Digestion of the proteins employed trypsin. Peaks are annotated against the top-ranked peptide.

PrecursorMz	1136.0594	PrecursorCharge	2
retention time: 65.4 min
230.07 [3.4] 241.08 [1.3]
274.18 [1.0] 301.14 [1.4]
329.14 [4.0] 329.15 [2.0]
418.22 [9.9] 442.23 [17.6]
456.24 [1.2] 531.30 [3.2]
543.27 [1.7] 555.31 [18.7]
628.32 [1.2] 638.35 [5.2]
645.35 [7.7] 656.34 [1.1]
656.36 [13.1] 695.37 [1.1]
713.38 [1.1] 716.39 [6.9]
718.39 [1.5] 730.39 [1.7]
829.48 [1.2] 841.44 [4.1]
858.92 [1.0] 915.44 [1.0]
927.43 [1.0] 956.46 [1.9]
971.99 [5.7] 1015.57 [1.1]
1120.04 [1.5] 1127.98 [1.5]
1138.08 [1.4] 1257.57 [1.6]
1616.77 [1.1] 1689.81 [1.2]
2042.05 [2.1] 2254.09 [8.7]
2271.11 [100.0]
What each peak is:
418.22: y4
645.35: y6 +NI
716.39: y7 +A
829.48: y8 +L
858.92: y17²⁺
915.44: y18²⁺ +I
971.99: y19²⁺ +L
2042.05: y20 +V
329.15: b3 +NDV
442.23: b4 +L
555.31: b5 +I
656.36: b6 +T
713.38: b7 +G
841.44: b8 +Q
956.46: b9 +D
1257.57: b12 +GDE
628.32: y6-NH3
638.35: b6-H2O
695.37: b7-H2O
2271.11: p
Best hit: NDVLITGQDGDEANLANIVDGK
P(correct): 99%
Mods: none
Elemental formula: C94H155N27O38
Matched intensity: 84%